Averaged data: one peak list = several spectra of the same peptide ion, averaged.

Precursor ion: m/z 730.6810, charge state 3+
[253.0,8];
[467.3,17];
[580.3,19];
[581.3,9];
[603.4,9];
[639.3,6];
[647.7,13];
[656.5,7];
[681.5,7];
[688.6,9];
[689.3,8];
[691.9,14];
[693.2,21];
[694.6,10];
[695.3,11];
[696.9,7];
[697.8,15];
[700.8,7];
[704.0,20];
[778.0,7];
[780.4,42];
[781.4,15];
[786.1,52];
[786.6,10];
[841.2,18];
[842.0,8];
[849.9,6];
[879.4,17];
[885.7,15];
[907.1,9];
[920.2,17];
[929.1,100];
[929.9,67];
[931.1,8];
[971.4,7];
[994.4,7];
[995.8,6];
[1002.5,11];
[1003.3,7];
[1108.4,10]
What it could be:
- WM[Oxidation]SAQPDHLNDVSIIYER, probability 0.99
Formula: C96H144N26O31S
Order taken from the database: P6-L9, Y16-R18
What each peak is:
929.1 → y16^2
786.1 → y13^2
780.4 → y6
693.2 → y5
580.3 → y4
467.3 → y3
879.4 → y7
885.7 → y15^2
781.4 → y6 M+1
647.7 → b11-NH3^2 or b11-H2O^2
1002.5 → y17^2
1108.4 → y9
581.3 → y4 M+1
689.3 → a6
656.5 → b11^2
696.9 → b12-H2O^2
994.4 → y8
849.9 → y14^2

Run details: Derived from Schizosaccharomyces pombe. Fragment ions were generated by CID. Fragment m/z values are accurate only to about 0.5.